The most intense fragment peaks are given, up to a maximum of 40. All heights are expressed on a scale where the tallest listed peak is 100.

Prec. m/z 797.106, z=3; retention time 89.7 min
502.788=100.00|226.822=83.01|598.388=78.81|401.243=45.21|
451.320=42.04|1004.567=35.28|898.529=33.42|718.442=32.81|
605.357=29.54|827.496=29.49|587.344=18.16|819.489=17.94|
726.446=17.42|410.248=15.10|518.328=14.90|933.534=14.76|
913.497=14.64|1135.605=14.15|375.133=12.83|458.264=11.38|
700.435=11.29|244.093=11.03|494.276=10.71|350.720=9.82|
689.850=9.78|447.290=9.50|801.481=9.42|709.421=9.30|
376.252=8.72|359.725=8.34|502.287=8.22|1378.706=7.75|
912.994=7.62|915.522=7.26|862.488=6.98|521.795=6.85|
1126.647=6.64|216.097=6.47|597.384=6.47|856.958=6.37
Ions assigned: 451.32 = y1 +K[+304.2071]; 598.39 = y2 +F; 726.45 = y3 +Q; 827.50 = y4 +T; 898.53 = y5 +A; 1126.65 = y7 +DI; 376.25 = b1 +[+304.2071]-A; 447.29 = b2 +A; 518.33 = b3 +A; 605.36 = b4 +S; 718.44 = b5 +L; 819.49 = b6 +T; 933.53 = b7 +N; 1004.57 = b8 +A; 1135.61 = b9 +M; 1378.71 = b11 +QD; 709.42 = y3-NH3; 587.34 = b4-H2O; 700.44 = b5-H2O; 801.48 = b6-H2O; 915.52 = b7-H2O; 216.10 = internal TN; 244.09 = internal QD; 375.13 = internal MQD
Peptide candidates:
  [+304.2071]-AAASLTNAMQDIATQFK[+304.2071] - secure, 99%
Modifications: a TMTpro tag on the N-terminus and a TMTpro tag on K17
Formula: C92[13C]14H175N23[15N]4O32S
Calculated monoisotopic mass: 2388.2968 Da
Matched intensity: 58%
Bonds covered: 16 of 16
Residues whose order the peaks leave open: none

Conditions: Protease for the digest: trypsin. The instrument in this experiment was Orbitrap Fusion Lumos.